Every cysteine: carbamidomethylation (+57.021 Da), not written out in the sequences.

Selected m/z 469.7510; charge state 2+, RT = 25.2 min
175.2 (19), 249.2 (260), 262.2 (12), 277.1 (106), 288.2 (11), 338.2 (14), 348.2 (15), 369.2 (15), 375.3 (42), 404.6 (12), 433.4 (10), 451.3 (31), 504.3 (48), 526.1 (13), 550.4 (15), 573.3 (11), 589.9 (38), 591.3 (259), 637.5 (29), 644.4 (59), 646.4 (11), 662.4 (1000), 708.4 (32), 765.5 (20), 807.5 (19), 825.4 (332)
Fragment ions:
ion	m/z
y1	175.2
y2	262.2
y3	375.3
y4	504.3
y5	591.3
y6	662.4
y7	825.4
b2	277.1
b3	348.2
y6-18	644.4
a2	249.2
Leading candidate: LYASEISR - near certain, 99%
Modified residues: none | Elemental formula: C41H67N11O14 | Calculated monoisotopic mass: 937.4869 Da | Backbone bonds with an ion: 7 of 7 | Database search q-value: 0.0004 | Neutral mass: 937.487 Da | Stretches of unproven order: none

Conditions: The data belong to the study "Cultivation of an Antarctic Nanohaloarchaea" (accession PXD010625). Recorded for this sample: run type: fraction series; organism: Candidatus Nanohaloarchaeum antarcticus with Halorubrum lacusprofundi (enrichment co-culture); material: cells (whole cell protein extract); extract: SDS-PAGE gel slice, in-gel trypsin digest; fraction: gel slice below 52 kDa. Digestion enzyme: trypsin. MS instrument: Orbitrap Fusion Lumos. Fragment m/z values are accurate only to about 0.5.